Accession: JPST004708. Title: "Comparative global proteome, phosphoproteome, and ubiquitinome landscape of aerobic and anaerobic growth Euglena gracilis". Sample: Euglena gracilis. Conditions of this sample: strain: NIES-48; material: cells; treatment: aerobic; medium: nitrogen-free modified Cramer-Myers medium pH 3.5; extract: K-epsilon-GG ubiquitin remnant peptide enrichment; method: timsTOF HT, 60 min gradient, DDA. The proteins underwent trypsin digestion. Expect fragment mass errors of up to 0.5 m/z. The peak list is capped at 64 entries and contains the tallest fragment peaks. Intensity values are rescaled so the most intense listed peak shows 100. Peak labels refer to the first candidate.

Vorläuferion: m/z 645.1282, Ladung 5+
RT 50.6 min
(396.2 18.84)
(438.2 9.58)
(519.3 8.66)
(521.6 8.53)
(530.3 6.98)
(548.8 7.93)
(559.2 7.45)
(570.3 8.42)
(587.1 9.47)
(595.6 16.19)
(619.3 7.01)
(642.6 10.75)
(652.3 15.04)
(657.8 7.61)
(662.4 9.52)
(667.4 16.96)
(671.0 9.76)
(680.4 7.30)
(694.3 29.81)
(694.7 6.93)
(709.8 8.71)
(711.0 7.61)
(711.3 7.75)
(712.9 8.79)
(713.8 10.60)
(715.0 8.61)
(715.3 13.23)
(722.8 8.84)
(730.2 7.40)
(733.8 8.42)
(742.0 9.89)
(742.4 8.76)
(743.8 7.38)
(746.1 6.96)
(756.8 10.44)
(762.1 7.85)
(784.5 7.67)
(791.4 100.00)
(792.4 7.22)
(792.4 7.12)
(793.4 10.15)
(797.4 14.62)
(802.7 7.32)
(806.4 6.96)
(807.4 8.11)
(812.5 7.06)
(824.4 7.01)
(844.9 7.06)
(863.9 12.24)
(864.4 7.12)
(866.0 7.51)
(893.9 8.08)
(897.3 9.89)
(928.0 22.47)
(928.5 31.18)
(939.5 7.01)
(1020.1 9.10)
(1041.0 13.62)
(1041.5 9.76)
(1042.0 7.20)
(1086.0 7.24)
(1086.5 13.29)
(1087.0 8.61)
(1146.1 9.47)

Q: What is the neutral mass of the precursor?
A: 3220.605 Da. Working: subtract the proton mass 1.00728 from the m/z, then multiply by 5.

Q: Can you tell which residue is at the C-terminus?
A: Arginine, written R.

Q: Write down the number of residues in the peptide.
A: 27 amino acid residues.

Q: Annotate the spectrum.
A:
  694.3 y5
  791.4 y6 +P
  396.2 y6^2
  438.2 b7^2
  742.0 b12^2
  807.4 b13^2 +M
  863.9 b14^2 +L
  595.6 b15^3 +G
  928.5 b16^2 +A
  652.3 b17^3 +V
  1086.5 b19^2 +GC[Carbamidomethyl]
  1041.5 a9
  792.4 y6 isotope

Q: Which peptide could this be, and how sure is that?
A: YREAELIHGRWAMLGAVGC[Carbamidomethyl]FLPEYLNR
Match confidence: 99%
Other contenders: none

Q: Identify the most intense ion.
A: The annotation at m/z 791.4 is y6, which stands for the last 6 residues (PEYLNR), charge 1+.